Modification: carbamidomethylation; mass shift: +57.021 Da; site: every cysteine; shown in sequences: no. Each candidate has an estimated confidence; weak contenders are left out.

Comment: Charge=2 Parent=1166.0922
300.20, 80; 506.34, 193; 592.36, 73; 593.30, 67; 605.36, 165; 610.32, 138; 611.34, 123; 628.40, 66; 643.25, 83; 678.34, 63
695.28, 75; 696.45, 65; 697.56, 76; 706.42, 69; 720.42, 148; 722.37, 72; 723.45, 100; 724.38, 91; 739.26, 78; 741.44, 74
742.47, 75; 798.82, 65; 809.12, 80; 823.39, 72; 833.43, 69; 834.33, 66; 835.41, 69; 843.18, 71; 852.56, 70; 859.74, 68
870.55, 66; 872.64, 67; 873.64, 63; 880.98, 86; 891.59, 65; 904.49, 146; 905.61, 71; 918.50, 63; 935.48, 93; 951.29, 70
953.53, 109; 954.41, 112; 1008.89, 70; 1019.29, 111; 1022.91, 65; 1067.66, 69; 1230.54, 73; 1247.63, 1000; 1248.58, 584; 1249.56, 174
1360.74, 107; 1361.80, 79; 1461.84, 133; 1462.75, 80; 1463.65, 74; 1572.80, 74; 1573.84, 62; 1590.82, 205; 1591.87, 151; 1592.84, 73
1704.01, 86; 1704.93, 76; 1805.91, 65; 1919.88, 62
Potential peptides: {"EGLLNTIETIPMDAIDVSGQSK": 0.99}
Mods: none; Chemical formula: C99H167N25O37S; Precursor error: +1.0 ppm; Precursor neutral mass: 2330.170 Da; Order not shown by the fragments: E1-L3, L4-T6, P11-D13, S18-K22
Interpreted peaks:
m/z 300.20: b3
m/z 506.34: y5
m/z 605.36: y6
m/z 610.32: b6-H2O
m/z 628.40: b6
m/z 720.42: y7
m/z 722.37: y14-H2O++
m/z 723.45: b7-H2O
m/z 741.44: b7
m/z 833.43: y8
m/z 870.55: b8
m/z 904.49: y9
m/z 905.61: y9 M+1
m/z 953.53: b9-H2O
m/z 954.41: b9-NH3
m/z 1067.66: b10-NH3
m/z 1230.54: y12-NH3
m/z 1247.63: y12
m/z 1248.58: y12 M+1
m/z 1360.74: y13
m/z 1361.80: y13 M+1
m/z 1461.84: y14
m/z 1462.75: y14 M+1
m/z 1572.80: y15-H2O
m/z 1590.82: y15
m/z 1591.87: y15 M+1
m/z 1704.01: y16
m/z 1704.93: y16 M+1

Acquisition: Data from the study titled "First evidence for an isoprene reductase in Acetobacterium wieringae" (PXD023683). Sample details: organism: enrichment culture (Acetobacterium wieringae and Comamonas sp.); material: cells; medium: H2/bicarbonate minimal medium; treatment: isoprene; time: 10 days. The sample was digested using trypsin. Setup: Orbitrap Fusion Lumos, HCD. The fragment scans are low resolution (about ±0.5 m/z).